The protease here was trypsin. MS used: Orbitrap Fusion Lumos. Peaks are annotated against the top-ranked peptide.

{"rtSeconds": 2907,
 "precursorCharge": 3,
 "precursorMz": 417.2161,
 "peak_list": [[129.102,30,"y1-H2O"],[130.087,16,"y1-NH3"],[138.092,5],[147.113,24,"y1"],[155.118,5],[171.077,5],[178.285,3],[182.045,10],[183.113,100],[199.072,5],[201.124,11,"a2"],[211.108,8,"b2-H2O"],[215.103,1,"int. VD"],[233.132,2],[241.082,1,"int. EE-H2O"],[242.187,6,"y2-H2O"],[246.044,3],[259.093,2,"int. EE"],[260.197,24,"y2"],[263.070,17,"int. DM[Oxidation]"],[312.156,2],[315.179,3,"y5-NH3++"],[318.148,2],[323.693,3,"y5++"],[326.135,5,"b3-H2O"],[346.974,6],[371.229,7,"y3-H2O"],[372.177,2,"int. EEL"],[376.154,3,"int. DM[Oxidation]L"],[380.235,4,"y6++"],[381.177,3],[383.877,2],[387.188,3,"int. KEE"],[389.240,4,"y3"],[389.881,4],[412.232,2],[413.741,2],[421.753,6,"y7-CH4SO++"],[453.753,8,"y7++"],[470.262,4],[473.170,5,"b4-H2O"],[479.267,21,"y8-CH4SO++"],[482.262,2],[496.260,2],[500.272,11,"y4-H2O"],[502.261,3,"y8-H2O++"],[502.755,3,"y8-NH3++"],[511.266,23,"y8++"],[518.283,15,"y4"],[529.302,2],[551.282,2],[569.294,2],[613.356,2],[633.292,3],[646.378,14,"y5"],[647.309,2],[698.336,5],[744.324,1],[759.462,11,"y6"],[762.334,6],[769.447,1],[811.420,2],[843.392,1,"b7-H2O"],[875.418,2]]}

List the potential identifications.
- EVDM[Oxidation]LKEELK, probability 99%

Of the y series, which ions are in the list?
y1, y2, y3, y4, y5, y6, y7 and y8.

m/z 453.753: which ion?
m/z: 453.753 | Ion: y7++ | Description: the last 7 residues (MLKEELK), charge 2+